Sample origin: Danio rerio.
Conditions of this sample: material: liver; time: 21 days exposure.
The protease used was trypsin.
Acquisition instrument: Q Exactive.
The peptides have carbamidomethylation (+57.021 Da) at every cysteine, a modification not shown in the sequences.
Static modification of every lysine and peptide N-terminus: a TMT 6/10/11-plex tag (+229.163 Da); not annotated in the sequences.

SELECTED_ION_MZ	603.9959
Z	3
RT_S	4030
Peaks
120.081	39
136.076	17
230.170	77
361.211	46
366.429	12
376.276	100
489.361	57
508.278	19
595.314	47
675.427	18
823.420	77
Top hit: MFSIDPNTGEIK
Reliability: 99%
Formula: C75[13C]8H134N16[15N]2O24S | Mass error: -4.9 ppm | Share of listed intensity explained: 94% | Backbone bonds with an ion: 7 of 11 | Taxon: Danio rerio | Order not fixed by the main ion series: I4-D5, P6-T8, G9-E10
Marked peaks:
120.081 imm. F
230.170 intact tag
361.211 b1
376.276 y1
489.361 y2
508.278 b2
595.314 b3
675.427 y4
823.420 b5